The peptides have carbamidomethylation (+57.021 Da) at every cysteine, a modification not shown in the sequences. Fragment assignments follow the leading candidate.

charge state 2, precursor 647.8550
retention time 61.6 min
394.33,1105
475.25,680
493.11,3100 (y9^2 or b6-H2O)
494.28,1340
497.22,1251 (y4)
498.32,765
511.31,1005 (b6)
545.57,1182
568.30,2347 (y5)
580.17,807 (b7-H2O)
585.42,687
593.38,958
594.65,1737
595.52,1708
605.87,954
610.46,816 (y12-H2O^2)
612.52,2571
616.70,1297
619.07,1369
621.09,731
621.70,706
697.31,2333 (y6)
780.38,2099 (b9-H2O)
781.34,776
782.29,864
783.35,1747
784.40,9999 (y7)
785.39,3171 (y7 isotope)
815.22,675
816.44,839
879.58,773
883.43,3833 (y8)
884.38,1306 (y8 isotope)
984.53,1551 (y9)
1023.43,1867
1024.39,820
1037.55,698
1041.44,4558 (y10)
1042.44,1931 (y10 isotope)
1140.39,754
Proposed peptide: GPVGTVSEAQLAR[Label:13C(6)15N(4)] (prob. 0.99)
Calculated monoisotopic mass: 1293.6916 Da
Precursor error: +2.9 ppm
Matched intensity: 59%
Cleavages seen: 7 of 12
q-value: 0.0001
Species: Homo sapiens
Precursor neutral mass: 1293.695 Da
Residues whose order the peaks leave open: G1-V3, Q10-R13

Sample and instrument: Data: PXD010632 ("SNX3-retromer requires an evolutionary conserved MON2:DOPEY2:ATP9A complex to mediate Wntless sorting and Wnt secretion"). Derived from Homo sapiens. Sample details: strain: RPE-1; material: cell lysate; extract: GFP nanotrap immunoprecipitation; silac channels: GFP (light), GFP-SNX3 (medium), GFP-SNX12 (heavy). Digestion protease: trypsin. Peptides were fragmented with CID and the spectra were recorded on LTQ Orbitrap Velos. Fragment m/z values are accurate only to about 0.5.